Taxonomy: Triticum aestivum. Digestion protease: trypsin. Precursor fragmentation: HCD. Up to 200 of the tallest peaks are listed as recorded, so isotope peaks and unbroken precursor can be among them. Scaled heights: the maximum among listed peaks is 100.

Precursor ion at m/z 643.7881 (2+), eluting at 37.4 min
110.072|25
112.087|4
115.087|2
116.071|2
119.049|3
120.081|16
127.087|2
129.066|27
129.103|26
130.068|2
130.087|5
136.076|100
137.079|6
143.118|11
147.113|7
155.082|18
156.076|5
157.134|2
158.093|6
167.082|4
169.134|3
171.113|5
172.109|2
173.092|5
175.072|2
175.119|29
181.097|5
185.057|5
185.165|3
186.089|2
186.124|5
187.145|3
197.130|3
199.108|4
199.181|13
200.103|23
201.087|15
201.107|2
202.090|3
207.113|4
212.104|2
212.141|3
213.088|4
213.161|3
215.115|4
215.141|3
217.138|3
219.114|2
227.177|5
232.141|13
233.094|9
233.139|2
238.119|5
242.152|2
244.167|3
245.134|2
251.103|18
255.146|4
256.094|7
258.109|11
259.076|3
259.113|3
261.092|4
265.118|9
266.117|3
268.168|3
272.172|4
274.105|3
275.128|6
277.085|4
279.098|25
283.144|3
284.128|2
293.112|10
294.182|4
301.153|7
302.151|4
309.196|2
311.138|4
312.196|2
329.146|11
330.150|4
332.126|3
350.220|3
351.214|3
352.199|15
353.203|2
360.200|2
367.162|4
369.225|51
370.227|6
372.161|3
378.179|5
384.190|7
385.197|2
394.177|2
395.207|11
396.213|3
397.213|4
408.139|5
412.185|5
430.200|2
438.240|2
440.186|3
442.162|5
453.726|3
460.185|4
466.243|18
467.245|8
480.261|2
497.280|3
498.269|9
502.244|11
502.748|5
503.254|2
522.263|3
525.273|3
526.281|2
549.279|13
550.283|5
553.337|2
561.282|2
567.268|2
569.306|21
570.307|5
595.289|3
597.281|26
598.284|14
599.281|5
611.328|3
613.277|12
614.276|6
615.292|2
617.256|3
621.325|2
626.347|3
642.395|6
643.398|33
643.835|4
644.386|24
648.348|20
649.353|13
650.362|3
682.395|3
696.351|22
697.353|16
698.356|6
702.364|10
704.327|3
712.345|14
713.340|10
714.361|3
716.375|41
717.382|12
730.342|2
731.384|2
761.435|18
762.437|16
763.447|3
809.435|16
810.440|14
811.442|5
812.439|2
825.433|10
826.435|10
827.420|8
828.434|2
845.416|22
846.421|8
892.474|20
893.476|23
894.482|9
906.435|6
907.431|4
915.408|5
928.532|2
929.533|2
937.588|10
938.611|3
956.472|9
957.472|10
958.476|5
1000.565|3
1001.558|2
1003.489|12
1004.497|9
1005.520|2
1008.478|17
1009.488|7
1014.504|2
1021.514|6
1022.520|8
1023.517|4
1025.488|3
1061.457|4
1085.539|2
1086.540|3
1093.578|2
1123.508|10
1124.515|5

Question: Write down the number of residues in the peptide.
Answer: Residue count: 10.

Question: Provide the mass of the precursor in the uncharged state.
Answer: Evaluating 2 × (m/z − 1.00728) gives 1285.562 Da.

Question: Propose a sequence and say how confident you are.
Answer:
1. YDYEFAEPPR [99%]

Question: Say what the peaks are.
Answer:
112.087: imm R-NH3
120.081: imm F
136.076: imm Y
137.079: imm Y iso1
158.093: y1-NH3
175.119: y1
251.103: a2
255.146: y2-NH3
272.172: y2
279.098: b2
351.214: y3-H2O
352.199: y3-NH3
353.203: y3-NH3 iso1
369.225: y3
370.227: y3 iso1
408.139: internal DYE
440.186: internal YEF
442.162: b3
480.261: y4-H2O
498.269: y4
569.306: y5
570.307: y5 iso1
716.375: y6
717.382: y6 iso1
845.416: y7
846.421: y7 iso1
1008.478: y8
1009.488: y8 iso1
1123.508: y9
1124.515: y9 iso1
Likely co-fragmented peptide: AGAEMLVM(ox)AYGR (2+, m/z 642.81): b2 129.066, b3 200.103, y2 232.141, b4 329.146, y3 395.207, b5 460.185, y4 466.243, y5 613.277, y6 712.345, y7 825.433, y8 956.472